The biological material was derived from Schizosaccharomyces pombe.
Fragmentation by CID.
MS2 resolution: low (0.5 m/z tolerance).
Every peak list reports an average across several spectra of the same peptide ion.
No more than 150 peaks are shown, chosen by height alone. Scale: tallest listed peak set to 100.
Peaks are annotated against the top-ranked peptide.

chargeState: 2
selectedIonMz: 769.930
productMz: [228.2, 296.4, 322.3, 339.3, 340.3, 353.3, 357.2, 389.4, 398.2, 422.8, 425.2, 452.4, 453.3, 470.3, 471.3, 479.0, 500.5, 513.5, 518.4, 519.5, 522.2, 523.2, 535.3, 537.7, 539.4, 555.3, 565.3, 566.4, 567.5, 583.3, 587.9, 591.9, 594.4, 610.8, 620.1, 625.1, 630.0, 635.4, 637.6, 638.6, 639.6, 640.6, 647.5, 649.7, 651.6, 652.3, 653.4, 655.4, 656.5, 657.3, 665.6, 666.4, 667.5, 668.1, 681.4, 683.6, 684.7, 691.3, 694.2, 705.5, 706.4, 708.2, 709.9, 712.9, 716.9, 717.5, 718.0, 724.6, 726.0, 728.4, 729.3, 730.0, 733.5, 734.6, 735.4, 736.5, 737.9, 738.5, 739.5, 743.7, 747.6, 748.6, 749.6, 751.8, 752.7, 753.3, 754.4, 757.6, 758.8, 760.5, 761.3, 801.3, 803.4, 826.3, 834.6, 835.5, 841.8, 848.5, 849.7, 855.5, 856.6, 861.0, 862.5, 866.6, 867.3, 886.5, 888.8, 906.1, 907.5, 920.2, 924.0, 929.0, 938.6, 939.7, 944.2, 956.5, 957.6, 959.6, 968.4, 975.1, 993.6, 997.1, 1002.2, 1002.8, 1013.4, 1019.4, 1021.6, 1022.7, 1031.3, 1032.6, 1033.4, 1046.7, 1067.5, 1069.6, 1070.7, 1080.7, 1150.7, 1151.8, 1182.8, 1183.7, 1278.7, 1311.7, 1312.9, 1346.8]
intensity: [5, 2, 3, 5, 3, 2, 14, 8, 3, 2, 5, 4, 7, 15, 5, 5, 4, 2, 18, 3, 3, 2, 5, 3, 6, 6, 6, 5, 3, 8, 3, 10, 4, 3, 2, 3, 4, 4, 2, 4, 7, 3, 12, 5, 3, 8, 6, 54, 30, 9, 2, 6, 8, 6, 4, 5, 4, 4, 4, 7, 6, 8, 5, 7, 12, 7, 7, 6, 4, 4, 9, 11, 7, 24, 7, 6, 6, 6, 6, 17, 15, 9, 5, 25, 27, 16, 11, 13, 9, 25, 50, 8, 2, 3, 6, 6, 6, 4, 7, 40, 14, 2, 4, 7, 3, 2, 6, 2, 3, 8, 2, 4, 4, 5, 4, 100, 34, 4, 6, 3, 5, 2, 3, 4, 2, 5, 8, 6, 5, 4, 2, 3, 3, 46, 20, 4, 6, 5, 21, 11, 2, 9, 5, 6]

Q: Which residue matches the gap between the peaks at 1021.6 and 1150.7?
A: Delta = 129.1; match: glutamate (E) (residue mass 129.0).

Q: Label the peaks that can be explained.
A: 228.2: b2; 357.2: b3; 389.4: y3; 453.3: b4-17; 470.3: b4; 471.3: b4+i; 518.4: y4; 519.5: y4+i; 565.3: b5-18; 583.3: b5; 591.9: y10^2; 647.5: y11-18^2; 655.4: y5; 666.4: b6-18; 761.3: p-18^2; 855.5: y7; 856.6: y7+i; 866.6: b8-18; 938.6: y8-18; 956.5: y8; 957.6: y8+i; 1021.6: b9; 1022.7: b9+i; 1069.6: y9; 1070.7: y9+i; 1150.7: b10; 1151.8: b10+i; 1182.8: y10; 1183.7: y10+i; 1311.7: y11; 1346.8: b12-18

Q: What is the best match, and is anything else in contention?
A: NLELITSIHETIR
Confidence: 0.99

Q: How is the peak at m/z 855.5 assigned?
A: The ion y7 gives the peak at m/z 855.5; it corresponds to the last 7 residues (SIHETIR), charge 1+.

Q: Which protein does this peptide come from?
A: Putative coatomer subunit alpha (SPBPJ4664.04, Q96WV5), residues 524 to 536.